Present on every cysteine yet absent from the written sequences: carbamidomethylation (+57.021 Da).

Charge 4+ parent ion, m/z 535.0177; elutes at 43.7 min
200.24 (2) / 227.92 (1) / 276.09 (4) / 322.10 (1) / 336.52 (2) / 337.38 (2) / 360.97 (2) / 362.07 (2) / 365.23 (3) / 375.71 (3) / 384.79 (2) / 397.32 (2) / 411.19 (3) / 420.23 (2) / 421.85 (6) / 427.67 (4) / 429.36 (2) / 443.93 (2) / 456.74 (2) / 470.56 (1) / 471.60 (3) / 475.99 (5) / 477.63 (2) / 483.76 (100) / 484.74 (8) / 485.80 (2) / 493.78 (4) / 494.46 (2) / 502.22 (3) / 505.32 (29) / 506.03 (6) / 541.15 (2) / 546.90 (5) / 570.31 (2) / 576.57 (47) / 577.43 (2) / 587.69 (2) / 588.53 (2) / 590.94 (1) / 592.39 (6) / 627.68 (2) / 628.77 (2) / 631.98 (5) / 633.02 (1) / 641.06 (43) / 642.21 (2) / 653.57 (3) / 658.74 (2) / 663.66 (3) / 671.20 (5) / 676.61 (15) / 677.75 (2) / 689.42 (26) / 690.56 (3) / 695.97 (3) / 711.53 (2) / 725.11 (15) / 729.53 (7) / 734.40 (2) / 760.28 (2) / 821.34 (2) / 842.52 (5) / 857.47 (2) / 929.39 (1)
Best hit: KEGEGSTPAEAAPGAGPKPEEK
Conf.: 99%
Other possibilities: none
PTMs: none
Elemental formula: C90H145N25O35
Share of listed intensity explained: 65%
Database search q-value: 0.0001
Organism: Bos taurus
Stretches of unproven order: K1-T7, P13-K18, P19-E20, E21-K22
Fragment matches:
200.24 (2) "?" / 227.92 (1) "?" / 276.09 (4) "y(2)" / 322.10 (1) "?" / 336.52 (2) "?" / 337.38 (2) "?" / 360.97 (2) "?" / 362.07 (2) "?" / 365.23 (3) "?" / 375.71 (3) "?" / 384.79 (2) "?" / 397.32 (2) "?" / 411.19 (3) "?" / 420.23 (2) "?" / 421.85 (6) "?" / 427.67 (4) "?" / 429.36 (2) "?" / 443.93 (2) "?" / 456.74 (2) "?" / 470.56 (1) "?" / 471.60 (3) "?" / 475.99 (5) "?" / 477.63 (2) "?" / 483.76 (100) "y(15)^3" / 484.74 (8) "?" / 485.80 (2) "?" / 493.78 (4) "?" / 494.46 (2) "?" / 502.22 (3) "y(4)" / 505.32 (29) "y(10)^2" / 506.03 (6) "?" / 541.15 (2) "?" / 546.90 (5) "?" / 570.31 (2) "?" / 576.57 (47) "y(12)^2" / 577.43 (2) "?" / 587.69 (2) "?" / 588.53 (2) "?" / 590.94 (1) "?" / 592.39 (6) "?" / 627.68 (2) "?" / 628.77 (2) "?" / 631.98 (5) "?" / 633.02 (1) "?" / 641.06 (43) "y(13)^2" / 642.21 (2) "?" / 653.57 (3) "?" / 658.74 (2) "?" / 663.66 (3) "?" / 671.20 (5) "?" / 676.61 (15) "y(14)^2" / 677.75 (2) "?" / 689.42 (26) "b(7)" / 690.56 (3) "b(7)+i" / 695.97 (3) "?" / 711.53 (2) "?" / 725.11 (15) "y(15)^2" / 729.53 (7) "?" / 734.40 (2) "?" / 760.28 (2) "?" / 821.34 (2) "?" / 842.52 (5) "?" / 857.47 (2) "b(9)" / 929.39 (1) "?"

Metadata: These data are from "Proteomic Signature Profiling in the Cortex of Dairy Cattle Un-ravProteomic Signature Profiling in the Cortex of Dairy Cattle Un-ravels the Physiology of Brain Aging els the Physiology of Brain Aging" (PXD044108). Biological source: Bos taurus. Proteins were subjected to digestion with trypsin. The instrument in this experiment was LTQ Orbitrap; ions were fragmented by CID. The fragment scans are low resolution (about ±0.5 m/z).